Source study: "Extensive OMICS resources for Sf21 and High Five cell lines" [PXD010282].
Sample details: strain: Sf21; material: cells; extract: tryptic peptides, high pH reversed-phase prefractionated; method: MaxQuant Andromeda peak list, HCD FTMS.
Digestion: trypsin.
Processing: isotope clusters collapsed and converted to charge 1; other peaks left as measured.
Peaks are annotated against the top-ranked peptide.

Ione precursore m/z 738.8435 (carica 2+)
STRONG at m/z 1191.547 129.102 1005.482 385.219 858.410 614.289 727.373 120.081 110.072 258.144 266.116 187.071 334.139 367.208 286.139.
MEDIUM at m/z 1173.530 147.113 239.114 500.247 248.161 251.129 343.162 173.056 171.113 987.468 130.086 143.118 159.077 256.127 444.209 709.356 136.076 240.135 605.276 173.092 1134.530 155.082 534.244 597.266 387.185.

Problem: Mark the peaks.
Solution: 147.113 [y1 +K]; 248.161 [y2 +T]; 385.219 [y3 +H]; 500.247 [y4 +D]; 614.289 [y5 +N]; 727.373 [y6 +I]; 858.410 [y7 +M]; 1005.482 [y8 +F]; 1134.530 [y9 +E]; 1191.547 [y10 +G]; 173.056 [b2 +DG]; 286.139 [b3 +I]; 343.162 [b4 +G]; 129.102 [y1-H2O]; 130.086 [y1-NH3]; 367.208 [y3-H2O]; 597.266 [y5-NH3]; 709.356 [y6-H2O]; 987.468 [y8-H2O]; 1173.530 [y10-H2O]; 258.144 [a3]; 143.118 [GI-CO internal]; 159.077 [GE-CO internal]; 171.113 [GI internal]; 187.071 [GE internal]; 239.114 [HT internal]; 334.139 [GEF internal]; 110.072 [H immonium]; 120.081 [F immonium]

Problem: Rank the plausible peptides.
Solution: {"DGIGEFMINDHTK": "99%"}